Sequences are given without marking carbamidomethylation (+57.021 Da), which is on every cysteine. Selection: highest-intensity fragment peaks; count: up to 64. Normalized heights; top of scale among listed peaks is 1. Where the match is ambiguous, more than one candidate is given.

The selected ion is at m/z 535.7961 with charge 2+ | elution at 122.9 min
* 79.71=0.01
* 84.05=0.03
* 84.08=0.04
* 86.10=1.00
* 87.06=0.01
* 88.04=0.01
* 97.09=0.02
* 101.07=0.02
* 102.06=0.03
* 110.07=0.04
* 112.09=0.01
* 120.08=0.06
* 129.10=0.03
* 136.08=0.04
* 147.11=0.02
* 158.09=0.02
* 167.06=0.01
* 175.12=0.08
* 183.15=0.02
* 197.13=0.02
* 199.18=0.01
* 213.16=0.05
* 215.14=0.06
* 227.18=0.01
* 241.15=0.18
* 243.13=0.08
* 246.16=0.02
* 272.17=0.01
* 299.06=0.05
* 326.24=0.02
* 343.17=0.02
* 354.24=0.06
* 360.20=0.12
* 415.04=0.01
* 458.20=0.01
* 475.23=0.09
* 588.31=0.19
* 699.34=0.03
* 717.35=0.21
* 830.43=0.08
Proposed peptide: (+27.99)-VILEIDNAR
Match confidence: probable
Modifications: formylation on the N-terminus; Elemental formula: C46H79N13O16; Cleavages seen: 7 of 8; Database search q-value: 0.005; Observed mass: 1069.578 Da; Order not fixed by the main ion series: V1-I2
Peak labels: 84.05 -> immonium E-H2O, 86.10 -> immonium L/I, 87.06 -> immonium N, 88.04 -> immonium D, 102.06 -> immonium E, 112.09 -> immonium R-NH3, 158.09 -> y(1)-NH3, 175.12 -> y(1), 199.18 -> int(IL-CO), 213.16 -> a(2), 215.14 -> int(LE-CO), 227.18 -> int(IL), 241.15 -> b(2), 243.13 -> int(LE), 246.16 -> y(2), 326.24 -> a(3), 343.17 -> y(3)-NH3, 354.24 -> b(3), 360.20 -> y(3), 458.20 -> y(4)-NH3, 475.23 -> y(4), 588.31 -> y(5), 699.34 -> y(6)-H2O, 717.35 -> y(6), 830.43 -> y(7)

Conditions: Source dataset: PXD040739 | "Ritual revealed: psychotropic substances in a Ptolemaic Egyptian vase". Sample details: material: archaeological vase residue (pulverized pottery); extract: SDS digest with trypsin (S-Trap). Proteins were digested with trypsin. Run on Q Exactive Plus, fragmented with HCD.